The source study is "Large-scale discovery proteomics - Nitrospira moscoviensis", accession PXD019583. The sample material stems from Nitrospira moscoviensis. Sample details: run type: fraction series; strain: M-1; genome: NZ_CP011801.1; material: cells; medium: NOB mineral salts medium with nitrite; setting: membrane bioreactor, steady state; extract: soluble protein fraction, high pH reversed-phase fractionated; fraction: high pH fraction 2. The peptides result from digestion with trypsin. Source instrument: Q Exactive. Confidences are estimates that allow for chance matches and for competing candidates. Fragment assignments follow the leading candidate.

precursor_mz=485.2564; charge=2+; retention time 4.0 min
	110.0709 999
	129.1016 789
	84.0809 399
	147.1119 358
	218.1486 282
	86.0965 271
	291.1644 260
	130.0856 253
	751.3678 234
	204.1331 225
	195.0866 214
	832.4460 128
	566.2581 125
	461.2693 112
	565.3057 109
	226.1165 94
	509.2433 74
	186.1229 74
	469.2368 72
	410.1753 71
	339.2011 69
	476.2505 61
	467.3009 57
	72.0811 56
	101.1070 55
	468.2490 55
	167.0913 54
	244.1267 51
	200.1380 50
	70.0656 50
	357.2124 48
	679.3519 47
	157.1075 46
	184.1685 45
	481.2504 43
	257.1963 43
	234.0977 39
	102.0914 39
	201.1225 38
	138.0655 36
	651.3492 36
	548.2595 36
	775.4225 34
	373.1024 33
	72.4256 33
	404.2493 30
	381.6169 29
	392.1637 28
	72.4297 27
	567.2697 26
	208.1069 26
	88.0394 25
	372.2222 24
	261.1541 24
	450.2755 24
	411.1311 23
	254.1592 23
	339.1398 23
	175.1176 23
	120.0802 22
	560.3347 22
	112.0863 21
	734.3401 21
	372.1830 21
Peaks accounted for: 110.0709 H immonium, 129.1016 y1-H2O, 84.0809 K-NH3 immonium, 147.1119 y1, 86.0965 L/I immonium, 291.1644 y3, 130.0856 y1-NH3, 204.1331 y2, 195.0866 b2, 832.4460 y10, 461.2693 y5, 509.2433 b6, 186.1229 y2-H2O, 410.1753 b5, 476.2505 precursor-H2O(2+), 72.0811 V immonium, 101.1070 K immonium, 167.0913 a2, 357.2124 internal-VGLS, 679.3519 b8, 481.2504 a6, 234.0977 b3-H2O, 201.1225 internal-LS, 651.3492 a8, 548.2595 b7-H2O, 775.4225 y9, 404.2493 y4, 392.1637 b5-H2O, 339.1398 b4, 560.3347 y6
Ranking:
#1 HGGSAVGLSGK [99%]
Mods: none; Elemental formula: C40H68N14O14; Precursor error: -5.9 ppm; Backbone bonds with an ion: 9 of 10; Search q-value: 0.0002; Protein: Acetylglutamate kinase (argB, A0A0K2G6U8); Location: 115-125; Precursor neutral mass: 968.498 Da